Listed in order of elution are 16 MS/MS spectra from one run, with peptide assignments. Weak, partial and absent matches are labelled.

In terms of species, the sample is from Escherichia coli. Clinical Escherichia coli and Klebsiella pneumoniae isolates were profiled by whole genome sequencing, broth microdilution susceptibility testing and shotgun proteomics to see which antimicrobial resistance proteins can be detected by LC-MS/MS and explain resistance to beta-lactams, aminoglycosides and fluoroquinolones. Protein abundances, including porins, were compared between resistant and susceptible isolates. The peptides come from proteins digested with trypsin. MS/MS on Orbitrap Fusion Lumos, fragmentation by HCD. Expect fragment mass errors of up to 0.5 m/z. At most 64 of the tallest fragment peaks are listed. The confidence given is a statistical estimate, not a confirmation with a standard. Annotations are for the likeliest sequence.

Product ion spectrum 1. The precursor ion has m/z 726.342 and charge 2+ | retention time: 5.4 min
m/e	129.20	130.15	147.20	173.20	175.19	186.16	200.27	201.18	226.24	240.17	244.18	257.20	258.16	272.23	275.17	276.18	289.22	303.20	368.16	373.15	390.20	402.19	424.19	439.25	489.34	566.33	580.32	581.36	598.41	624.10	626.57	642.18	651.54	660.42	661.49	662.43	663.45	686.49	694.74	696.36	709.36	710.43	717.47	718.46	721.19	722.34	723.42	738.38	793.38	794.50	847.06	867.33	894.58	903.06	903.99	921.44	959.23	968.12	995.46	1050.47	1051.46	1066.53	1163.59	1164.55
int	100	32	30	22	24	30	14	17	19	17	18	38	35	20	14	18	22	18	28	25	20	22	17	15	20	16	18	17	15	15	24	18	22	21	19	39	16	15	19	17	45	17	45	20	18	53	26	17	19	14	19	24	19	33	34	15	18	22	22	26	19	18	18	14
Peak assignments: 129.20 [y1-H2O] | 717.47 [precursor-H2O²⁺] | 147.20 [y1] | 368.16 [b4-H2O] | 373.15 [y3-NH3] | 626.57 [y11²⁺] | 867.33 [y7] | 995.46 [y8] | 651.54 [y5] | 173.20 [a2] | 390.20 [y3] | 1066.53 [y9] | 276.18 [y2] | 580.32 [y4] | 738.38 [y6] | 201.18 [b2] | 240.17 [b3-H2O] | 696.36 [b7-H2O] | 439.25 [b5-H2O]
First choice: EAGQAKESAW(+3.99)NEK - 0.90
Molecular formula: C60H94N18O24; Bond coverage: 10 of 12; Taxon: Escherichia coli

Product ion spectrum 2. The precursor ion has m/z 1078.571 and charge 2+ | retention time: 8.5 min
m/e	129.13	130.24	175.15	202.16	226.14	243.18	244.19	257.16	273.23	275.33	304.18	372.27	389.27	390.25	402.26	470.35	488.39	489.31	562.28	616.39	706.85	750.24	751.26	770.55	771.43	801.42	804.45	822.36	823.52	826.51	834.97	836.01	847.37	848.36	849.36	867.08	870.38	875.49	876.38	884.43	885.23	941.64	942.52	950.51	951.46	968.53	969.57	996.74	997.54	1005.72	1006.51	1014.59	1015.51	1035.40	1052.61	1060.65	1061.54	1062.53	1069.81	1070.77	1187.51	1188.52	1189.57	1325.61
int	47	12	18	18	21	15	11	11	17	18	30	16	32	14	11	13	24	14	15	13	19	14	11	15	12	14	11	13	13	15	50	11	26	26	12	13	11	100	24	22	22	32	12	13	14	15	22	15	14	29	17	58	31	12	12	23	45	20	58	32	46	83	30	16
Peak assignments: 1188.52 [b12] | 1069.81 [precursor-H2O²⁺] | 834.97 [b16²⁺] | 129.13 [y1-H2O] | 389.27 [y3] | 941.64 [b18²⁺] | 1189.57 [b12 iso1] | 1005.72 [b19²⁺] | 847.37 [b9] | 488.39 [y4] | 275.33 [y2] | 202.16 [b3] | 273.23 [a4] | 1325.61 [b13] | 372.27 [y3-NH3] | 968.53 [y8] | 951.46 [y8-NH3] | 616.39 [y5] | 470.35 [y4-H2O] | 950.51 [y8-H2O] | 257.16 [y2-H2O] | 402.26 [b5] | 804.45 [y14²⁺]
First choice: SGGVTFAARPQ(+0.98)DHSQKVNKK - 0.60; or SGGVTFAARPQDHSQ(+0.98)KVNKK - 0.25
The fragments leave the site open.
Taxon: Escherichia coli

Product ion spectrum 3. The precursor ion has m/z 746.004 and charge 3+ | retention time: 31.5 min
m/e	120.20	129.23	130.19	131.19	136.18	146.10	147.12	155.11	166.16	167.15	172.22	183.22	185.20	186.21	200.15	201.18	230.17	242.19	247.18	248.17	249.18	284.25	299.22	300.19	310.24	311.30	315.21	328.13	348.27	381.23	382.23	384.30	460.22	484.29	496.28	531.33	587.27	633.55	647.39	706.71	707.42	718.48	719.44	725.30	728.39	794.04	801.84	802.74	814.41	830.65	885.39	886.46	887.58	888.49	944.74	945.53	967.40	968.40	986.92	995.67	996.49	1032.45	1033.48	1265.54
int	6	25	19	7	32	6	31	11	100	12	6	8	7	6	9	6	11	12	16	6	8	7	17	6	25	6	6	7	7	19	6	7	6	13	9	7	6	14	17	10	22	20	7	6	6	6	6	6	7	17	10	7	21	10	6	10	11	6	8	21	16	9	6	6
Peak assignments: 136.18 [immonium Y] | 147.12 [y1] | 310.24 [y2] | 995.67 [y18²⁺] | 887.58 [y16²⁺] | 718.48 [b13-H2O²⁺] | 381.23 [y3] | 830.65 [y15²⁺] | 247.18 [b2] | 633.55 [y12²⁺] | 484.29 [y9²⁺] | 967.40 [y9] | 706.71 [y13²⁺] | 496.28 [y4] | 986.92 [y18-NH3²⁺ or y18-H2O²⁺] | 348.27 [b3] | 801.84 [y14²⁺] | 382.23 [y3 iso1] | 968.40 [y9 iso1] | 1265.54 [y12] | 120.20 [immonium F]
First choice: VM(+15.99)TDNGW(+3.99)FAARPSGTEDAYK - 0.90
Molecular formula: C96H142N26O34S; Bond coverage: 12 of 19; Taxon: Escherichia coli

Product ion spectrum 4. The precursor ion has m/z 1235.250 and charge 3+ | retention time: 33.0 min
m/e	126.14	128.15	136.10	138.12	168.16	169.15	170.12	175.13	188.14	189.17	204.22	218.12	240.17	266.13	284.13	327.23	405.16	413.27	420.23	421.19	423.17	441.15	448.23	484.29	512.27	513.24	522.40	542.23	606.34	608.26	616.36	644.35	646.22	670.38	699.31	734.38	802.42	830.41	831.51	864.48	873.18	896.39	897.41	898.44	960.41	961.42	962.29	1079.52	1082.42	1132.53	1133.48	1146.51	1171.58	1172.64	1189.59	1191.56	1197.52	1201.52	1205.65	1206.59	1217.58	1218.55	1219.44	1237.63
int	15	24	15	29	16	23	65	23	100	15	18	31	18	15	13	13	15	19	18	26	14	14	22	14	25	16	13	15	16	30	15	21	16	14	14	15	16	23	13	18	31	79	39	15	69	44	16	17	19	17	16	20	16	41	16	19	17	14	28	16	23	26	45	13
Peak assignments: 960.41 [y8] | 961.42 [y8 iso1] | 218.12 [y3²⁺] | 873.18 [b19²⁺] | 1205.65 [a13] | 830.41 [b8] | 175.13 [y1] | 448.23 [b4] | 644.35 [b6] | 1146.51 [y10] | 420.23 [a4] | 1132.53 [b12] | 1079.52 [b23²⁺] | 606.34 [y5] | 802.42 [a8] | 616.36 [a6] | 136.10 [immonium Y] | 734.38 [y6] | 831.51 [b8 iso1]
First choice: RAGYPVSVSSGATPAASNAPSVESAQN(+0.98)GEPEQGNM(+15.99)LR - 0.45; or RAGYPVSVSSGATPAASNAPSVESAQNGEPEQGNM(+15.99)LR via the M+1 peak - 0.20; or RAGYPVSVSSGATPAASN(+0.98)APSVESAQNGEPEQGNM(+15.99)LR - 0.20
Either deamidation, or the instrument picked a heavier isotope.
Taxon: Escherichia coli

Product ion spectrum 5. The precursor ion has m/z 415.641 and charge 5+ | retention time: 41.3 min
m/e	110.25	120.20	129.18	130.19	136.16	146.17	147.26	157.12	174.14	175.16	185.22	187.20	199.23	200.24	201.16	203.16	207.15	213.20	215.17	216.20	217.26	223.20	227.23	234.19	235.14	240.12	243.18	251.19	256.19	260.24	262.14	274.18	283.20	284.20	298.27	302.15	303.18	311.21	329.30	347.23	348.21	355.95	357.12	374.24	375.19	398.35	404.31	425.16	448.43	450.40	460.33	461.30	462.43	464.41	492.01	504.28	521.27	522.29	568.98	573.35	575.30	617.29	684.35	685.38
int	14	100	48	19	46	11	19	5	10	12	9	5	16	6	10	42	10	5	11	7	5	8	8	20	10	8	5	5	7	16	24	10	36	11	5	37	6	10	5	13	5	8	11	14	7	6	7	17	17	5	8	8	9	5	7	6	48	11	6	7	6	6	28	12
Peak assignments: 129.18 [y1-H2O] | 521.27 [b8²⁺] | 234.19 [y2] | 147.26 [y1] | 110.25 [immonium H] | 347.23 [y3] | 215.17 [a2] | 174.14 [y3²⁺] | 460.33 [y4] | 573.35 [y5] | 329.30 [y3-H2O] | 243.18 [b2]
First choice: LEKW(+3.99)QTHLINPHIILSK - 0.70

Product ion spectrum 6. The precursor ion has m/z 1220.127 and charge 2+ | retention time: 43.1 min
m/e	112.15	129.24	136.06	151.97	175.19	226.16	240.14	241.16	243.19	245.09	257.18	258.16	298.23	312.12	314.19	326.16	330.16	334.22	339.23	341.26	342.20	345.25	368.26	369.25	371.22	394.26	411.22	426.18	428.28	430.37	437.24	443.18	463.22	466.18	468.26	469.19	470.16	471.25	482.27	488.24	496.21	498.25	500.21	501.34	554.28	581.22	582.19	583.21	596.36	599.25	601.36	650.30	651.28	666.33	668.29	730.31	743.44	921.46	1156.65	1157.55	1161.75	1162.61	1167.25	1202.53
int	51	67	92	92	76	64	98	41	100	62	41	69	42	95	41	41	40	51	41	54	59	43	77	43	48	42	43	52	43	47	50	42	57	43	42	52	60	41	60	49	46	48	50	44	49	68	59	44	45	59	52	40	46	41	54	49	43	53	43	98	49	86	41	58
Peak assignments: 240.14 [b2-H2O] | 258.16 [b2] | 581.22 [b5-H2O] | 599.25 [b5] | 668.29 [b6-H2O] | 500.21 [b4] | 430.37 [y4] | 743.44 [y7]
First choice: EQQNVSVPM(+15.99)PQLEQANQALVAK via the M+1 peak - 0.90
Molecular formula: C103H172N30O36S; Bond coverage: 5 of 21; Taxon: Escherichia coli

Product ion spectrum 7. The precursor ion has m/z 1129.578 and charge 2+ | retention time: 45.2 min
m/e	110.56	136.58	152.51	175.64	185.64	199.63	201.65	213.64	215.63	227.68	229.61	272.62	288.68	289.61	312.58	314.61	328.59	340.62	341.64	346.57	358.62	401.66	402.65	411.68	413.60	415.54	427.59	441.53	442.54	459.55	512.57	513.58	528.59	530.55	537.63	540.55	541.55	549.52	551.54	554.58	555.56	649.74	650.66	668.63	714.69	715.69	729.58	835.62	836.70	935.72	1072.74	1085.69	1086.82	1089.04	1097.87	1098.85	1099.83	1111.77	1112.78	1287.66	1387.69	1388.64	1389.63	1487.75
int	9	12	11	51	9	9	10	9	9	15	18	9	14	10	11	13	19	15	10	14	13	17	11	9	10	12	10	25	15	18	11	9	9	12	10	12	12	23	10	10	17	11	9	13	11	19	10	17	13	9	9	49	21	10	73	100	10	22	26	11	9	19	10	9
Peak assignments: 1098.85 [b11-NH3] | 1097.87 [b11-H2O] | 441.53 [b4-H2O] | 229.61 [b2] | 459.55 [b4] | 340.62 [b3-H2O] | 358.62 [b3] | 1099.83 [b11-NH3 iso1] | 554.58 [b5-H2O] | 551.54 [y4] | 1072.74 [y9] | 935.72 [y8] | 110.56 [immonium H]
First choice: IDETIAQVTGSAHVGN(+0.98)LYVNR - 0.80

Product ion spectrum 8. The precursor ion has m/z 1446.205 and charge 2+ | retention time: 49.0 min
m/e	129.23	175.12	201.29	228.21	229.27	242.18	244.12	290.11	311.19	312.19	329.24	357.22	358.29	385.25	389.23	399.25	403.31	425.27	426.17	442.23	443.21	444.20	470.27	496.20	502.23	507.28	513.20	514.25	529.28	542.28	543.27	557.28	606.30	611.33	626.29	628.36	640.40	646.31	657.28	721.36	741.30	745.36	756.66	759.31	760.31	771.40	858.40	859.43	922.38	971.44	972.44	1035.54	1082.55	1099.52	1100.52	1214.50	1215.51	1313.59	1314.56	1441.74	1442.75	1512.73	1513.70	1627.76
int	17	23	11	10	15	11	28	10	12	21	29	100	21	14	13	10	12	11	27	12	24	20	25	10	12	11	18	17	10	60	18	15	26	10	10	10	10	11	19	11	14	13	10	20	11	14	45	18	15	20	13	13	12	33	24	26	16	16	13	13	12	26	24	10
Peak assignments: 357.22 [b3] | 858.40 [b8] | 329.24 [a3] | 606.30 [y5] | 470.27 [b4] | 175.12 [y1] | 358.29 [b3 iso1] | 759.31 [b7] | 859.43 [b8 iso1] | 557.28 [b5] | 922.38 [y8] | 741.30 [b7-H2O] | 1035.54 [y9] | 442.23 [a4] | 760.31 [b7 iso1] | 721.36 [y6] | 507.28 [y4] | 529.28 [a5] | 626.29 [b6-H2O]
First choice: IDQLSSDVQTLNAKVDQ(+0.98)LSNDVNAM(+15.99)R - 0.55; or IDQLSSDVQTLNAKVDQLSNDVNAM(+15.99)R via the M+1 peak - 0.10; or IDQLSSDVQTLN(+0.98)AKVDQLSNDVNAM(+15.99)R - 0.10; or IDQLSSDVQ(+0.98)TLNAKVDQLSNDVNAM(+15.99)R - 0.05
Taxon: Escherichia coli

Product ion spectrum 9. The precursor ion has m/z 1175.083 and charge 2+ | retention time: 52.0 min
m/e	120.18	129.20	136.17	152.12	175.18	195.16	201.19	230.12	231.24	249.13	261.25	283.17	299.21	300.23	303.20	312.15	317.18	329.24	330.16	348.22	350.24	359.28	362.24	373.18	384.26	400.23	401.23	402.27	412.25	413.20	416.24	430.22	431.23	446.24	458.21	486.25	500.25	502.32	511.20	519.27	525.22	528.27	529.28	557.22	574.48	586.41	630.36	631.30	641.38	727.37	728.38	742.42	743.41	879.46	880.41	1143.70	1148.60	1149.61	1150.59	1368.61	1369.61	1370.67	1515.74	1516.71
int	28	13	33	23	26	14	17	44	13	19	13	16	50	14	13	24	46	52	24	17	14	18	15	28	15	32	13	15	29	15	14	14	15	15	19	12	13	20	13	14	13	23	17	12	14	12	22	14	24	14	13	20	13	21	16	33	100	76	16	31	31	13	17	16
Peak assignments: 1148.60 [y11] | 1149.61 [y11 iso1] | 329.24 [y3] | 299.21 [b3-H2O] | 317.18 [b3] | 230.12 [b2] | 136.17 [immonium Y] | 400.23 [y4] | 1368.61 [y13] | 412.25 [b4-H2O] | 120.18 [immonium F] | 175.18 [y1] | 312.15 [y3-NH3] | 641.38 [y6] | 528.27 [y5] | 630.36 [b6-H2O] | 879.46 [y8] | 742.42 [y7] | 1515.74 [y14] | 1516.71 [y14 iso1] | 402.27 [a4] | 430.22 [b4] | 743.41 [y7 iso1]
First choice: TQSLFAN(+0.98)AFGYPATHTIQAPGR - 0.80

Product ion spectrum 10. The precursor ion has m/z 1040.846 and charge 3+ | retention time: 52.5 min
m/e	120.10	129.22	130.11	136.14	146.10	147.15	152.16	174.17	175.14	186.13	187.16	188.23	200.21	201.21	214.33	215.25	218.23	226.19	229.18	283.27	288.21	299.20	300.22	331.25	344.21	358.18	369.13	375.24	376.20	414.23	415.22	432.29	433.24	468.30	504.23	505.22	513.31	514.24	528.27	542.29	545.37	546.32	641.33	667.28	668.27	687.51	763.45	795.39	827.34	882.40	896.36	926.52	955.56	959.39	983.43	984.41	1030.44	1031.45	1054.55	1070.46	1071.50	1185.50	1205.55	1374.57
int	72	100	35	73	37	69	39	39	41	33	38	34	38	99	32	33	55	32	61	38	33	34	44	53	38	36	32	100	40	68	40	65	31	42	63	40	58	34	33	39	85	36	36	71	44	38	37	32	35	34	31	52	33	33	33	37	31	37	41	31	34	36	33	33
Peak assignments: 201.21 [a2] | 545.37 [y5] | 147.15 [y1] | 414.23 [b4] | 432.29 [y4] | 229.18 [b2] | 513.31 [b5] | 218.23 [y2] | 331.25 [y3] | 300.22 [b3] | 1054.55 [b10] | 200.21 [y2-H2O] | 763.45 [y6] | 984.41 [y17²⁺] | 546.32 [y5 iso1] | 641.33 [b6] | 827.34 [b16²⁺ or b8] | 955.56 [b9]
First choice: DIANVKGEQVVNIGSQDM(+15.99)NDDVW(+31.99)LTLAK - 0.90
Molecular formula: C132H214N36O49S; Bond coverage: 14 of 27; Taxon: Escherichia coli

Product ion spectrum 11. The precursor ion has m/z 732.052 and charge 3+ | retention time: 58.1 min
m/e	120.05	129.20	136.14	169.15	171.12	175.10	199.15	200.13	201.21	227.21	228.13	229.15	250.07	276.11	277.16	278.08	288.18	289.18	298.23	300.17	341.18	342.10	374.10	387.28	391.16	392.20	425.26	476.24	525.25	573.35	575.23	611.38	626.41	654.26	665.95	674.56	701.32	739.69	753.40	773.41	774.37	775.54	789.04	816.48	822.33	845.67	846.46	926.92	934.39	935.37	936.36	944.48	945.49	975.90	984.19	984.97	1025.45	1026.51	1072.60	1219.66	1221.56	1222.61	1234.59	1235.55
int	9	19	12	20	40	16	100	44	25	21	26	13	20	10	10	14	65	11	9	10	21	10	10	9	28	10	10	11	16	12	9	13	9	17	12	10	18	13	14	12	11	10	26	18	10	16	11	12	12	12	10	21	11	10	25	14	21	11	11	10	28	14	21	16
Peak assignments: 199.15 [b2] | 171.12 [a2] | 1221.56 [y11] | 1025.45 [y9] | 169.15 [y2²⁺] | 654.26 [y5] | 525.25 [y4] | 1222.61 [y11 iso1] | 753.40 [y6] | 611.38 [y11²⁺] | 773.41 [b8] | 1026.51 [y9 iso1] | 298.23 [b3] | 626.41 [b7]
First choice: VVVTGLGM(+15.99)LSPVGNTVESTW(+3.99)K - 0.85
Molecular formula: C96H160N24O32S; Bond coverage: 10 of 20; Taxon: Escherichia coli

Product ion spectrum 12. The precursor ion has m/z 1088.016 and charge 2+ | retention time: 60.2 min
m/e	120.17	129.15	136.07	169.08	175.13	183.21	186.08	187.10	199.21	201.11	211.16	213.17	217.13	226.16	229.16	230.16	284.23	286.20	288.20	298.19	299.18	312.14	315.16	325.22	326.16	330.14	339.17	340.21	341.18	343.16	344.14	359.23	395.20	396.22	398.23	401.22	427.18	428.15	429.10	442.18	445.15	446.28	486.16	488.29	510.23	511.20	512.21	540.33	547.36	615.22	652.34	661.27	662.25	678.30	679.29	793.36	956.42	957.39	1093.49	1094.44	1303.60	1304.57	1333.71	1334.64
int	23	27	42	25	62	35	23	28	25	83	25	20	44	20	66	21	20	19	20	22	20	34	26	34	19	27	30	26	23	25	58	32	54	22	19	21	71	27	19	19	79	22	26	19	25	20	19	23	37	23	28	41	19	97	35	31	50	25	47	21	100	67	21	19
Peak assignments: 1303.60 [y10] | 678.30 [y5] | 201.11 [a2] | 445.15 [b4] | 427.18 [b4-H2O] | 1304.57 [y10 iso1] | 229.16 [b2] | 175.13 [y1] | 344.14 [b3] | 956.42 [y7] | 1093.49 [y8] | 136.07 [immonium Y] | 661.27 [y5-NH3] | 679.29 [y5 iso1] | 359.23 [y3] | 793.36 [y6] | 652.34 [y10²⁺] | 428.15 [b4-H2O iso1] | 957.39 [y7 iso1] | 211.16 [b2-H2O] | 540.33 [b5-H2O] | 446.28 [b4 iso1] | 1094.44 [y8 iso1] | 288.20 [y2] | 662.25 [y5-NH3 iso1] | 488.29 [y4]
First choice: DLDTIANEPLHYDW(+3.99)EALR - 0.90
Molecular formula: C96H143N25O33; Bond coverage: 12 of 17; Taxon: Escherichia coli

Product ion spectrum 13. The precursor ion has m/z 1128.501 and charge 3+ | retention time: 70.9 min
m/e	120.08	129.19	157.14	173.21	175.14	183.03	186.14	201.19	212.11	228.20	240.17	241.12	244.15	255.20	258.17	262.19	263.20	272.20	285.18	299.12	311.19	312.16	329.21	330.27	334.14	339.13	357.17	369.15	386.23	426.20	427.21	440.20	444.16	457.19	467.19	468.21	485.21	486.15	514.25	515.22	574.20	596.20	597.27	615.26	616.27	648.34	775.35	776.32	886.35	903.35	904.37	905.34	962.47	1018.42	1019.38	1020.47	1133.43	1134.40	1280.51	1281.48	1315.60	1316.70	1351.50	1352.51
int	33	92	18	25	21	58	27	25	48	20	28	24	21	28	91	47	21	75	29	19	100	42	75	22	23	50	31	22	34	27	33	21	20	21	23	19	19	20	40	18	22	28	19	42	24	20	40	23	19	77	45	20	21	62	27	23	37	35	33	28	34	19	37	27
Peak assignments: 258.17 [b3] | 903.35 [y8] | 272.20 [y2] | 1018.42 [y9] | 183.03 [b2-H2O] | 339.13 [b4-H2O] | 904.37 [y8 iso1] | 615.26 [y6] | 775.35 [y7] | 514.25 [y5] | 1133.43 [y10] | 1351.50 [y12] | 386.23 [y3] | 1280.51 [y11] | 120.08 [immonium F] | 357.17 [b4] | 596.20 [b6-H2O] | 240.17 [b3-H2O] | 1281.48 [y11 iso1] | 255.20 [y2-NH3] | 1019.38 [y9 iso1] | 1352.51 [y12 iso1] | 201.19 [b2] | 467.19 [b5-H2O] | 776.32 [y7 iso1] | 369.15 [y3-NH3] | 175.14 [y1] | 457.19 [y4] | 440.20 [y4-NH3] | 962.47 [y17²⁺] | 485.21 [b5] | 157.14 [y1-H2O] | 515.22 [y5 iso1]
First choice: EAGVQEADFLAN(+0.98)VDKLSEDAFDDQC(+57.02)TGANPR - 0.45; or EAGVQEADFLANVDKLSEDAFDDQC(+57.02)TGANPR via the M+1 peak - 0.25; or EAGVQEADFLANVDKLSEDAFDDQ(+0.98)C(+57.02)TGANPR - 0.15
Taxon: Escherichia coli

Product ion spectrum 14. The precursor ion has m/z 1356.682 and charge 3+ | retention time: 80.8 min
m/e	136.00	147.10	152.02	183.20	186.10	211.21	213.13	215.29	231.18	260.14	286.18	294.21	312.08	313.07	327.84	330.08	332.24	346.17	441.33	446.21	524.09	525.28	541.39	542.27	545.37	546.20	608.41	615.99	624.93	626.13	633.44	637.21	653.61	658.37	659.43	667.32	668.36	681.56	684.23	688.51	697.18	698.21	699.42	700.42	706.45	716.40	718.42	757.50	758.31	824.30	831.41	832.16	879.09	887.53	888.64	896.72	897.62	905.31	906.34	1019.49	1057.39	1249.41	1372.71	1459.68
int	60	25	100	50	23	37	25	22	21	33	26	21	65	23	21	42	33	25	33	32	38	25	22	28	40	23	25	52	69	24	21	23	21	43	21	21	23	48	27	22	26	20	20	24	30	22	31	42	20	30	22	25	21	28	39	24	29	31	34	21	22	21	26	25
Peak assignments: 624.93 [b11²⁺] | 312.08 [b3-H2O] | 136.00 [immonium Y] | 681.56 [b12²⁺] | 658.37 [y6] | 757.50 [y7] | 330.08 [b3] | 545.37 [y5] | 260.14 [y2] | 446.21 [y4] | 905.31 [b8] | 542.27 [b5-H2O] | 1372.71 [y14] | 697.18 [b6] | 1459.68 [y15] | 147.10 [y1] | 896.72 [b17²⁺] | 1057.39 [y21²⁺] | 659.43 [y6 iso1] | 758.31 [y7 iso1]
First choice: ISEETHHALTELSTNAGYPITETLSGSGDLGQ(+0.98)VLVDAIK - 0.75

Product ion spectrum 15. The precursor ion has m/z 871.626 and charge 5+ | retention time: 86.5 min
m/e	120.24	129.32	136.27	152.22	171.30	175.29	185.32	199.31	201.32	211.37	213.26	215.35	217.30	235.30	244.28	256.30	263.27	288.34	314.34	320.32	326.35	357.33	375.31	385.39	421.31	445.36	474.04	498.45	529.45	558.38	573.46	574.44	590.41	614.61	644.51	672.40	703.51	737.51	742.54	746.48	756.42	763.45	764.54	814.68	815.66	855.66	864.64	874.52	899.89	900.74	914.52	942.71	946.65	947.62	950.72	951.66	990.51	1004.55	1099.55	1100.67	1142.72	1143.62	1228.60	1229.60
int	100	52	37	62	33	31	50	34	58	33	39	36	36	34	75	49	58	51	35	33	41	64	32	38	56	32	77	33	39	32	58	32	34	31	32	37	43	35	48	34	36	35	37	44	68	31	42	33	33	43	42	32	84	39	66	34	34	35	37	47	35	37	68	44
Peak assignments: 120.24 [immonium F] | 1228.60 [y10] | 263.27 [b2] | 421.31 [b4] | 1229.60 [y10 iso1] | 136.27 [immonium Y] | 1142.72 [y21²⁺] | 737.51 [y6] | 235.30 [a2] | 874.52 [y7] | 320.32 [b3]
First choice: FDGTPW(+3.99)STDKDGIIM(+15.99)C(+57.02)LLAAEITAVTGKNPQEHYNELAK - 0.30

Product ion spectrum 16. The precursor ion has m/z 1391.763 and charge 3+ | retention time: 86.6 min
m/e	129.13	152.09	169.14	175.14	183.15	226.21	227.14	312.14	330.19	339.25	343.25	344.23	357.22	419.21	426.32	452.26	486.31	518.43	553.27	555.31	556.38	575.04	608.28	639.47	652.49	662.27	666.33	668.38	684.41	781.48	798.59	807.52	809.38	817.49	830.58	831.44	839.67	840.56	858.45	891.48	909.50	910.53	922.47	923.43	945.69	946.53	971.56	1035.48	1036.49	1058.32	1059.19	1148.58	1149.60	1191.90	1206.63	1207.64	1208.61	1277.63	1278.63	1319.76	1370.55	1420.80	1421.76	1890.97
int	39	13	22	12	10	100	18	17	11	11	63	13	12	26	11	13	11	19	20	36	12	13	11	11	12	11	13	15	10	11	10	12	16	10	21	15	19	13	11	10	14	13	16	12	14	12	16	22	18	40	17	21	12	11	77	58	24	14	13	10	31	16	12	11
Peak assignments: 1206.63 [y11] | 343.25 [y3] | 1207.64 [y11 iso1] | 1058.32 [y20²⁺] | 129.13 [a1] | 555.31 [y5] | 419.21 [b3] | 1035.48 [b9] | 1148.58 [b10] | 839.67 [b15²⁺] | 518.43 [b9²⁺] | 1036.49 [b9 iso1] | 1420.80 [y13] | 809.38 [b7] | 922.47 [b8] | 668.38 [y6] | 1277.63 [b11] | 945.69 [y18²⁺] | 575.04 [b10²⁺] | 1278.63 [b11 iso1] | 175.14 [y1] | 556.38 [y5 iso1] | 1149.60 [b10 iso1] | 1421.76 [y13 iso1] | 1191.90 [y23²⁺] | 662.27 [b6] | 781.48 [y7] | 639.47 [b11²⁺] | 1319.76 [y12]
First choice: RFDTAAM(+15.99)LILEANNTIAPVPKPGTTITIPSQLLLPDAPR via the M+1 peak - 0.70; or RFDTAAM(+15.99)LILEANN(+0.98)TIAPVPKPGTTITIPSQLLLPDAPR - 0.15; or RFDTAAM(+15.99)LILEAN(+0.98)NTIAPVPKPGTTITIPSQLLLPDAPR - 0.15
Either deamidation, or the instrument picked a heavier isotope.
Taxon: Escherichia coli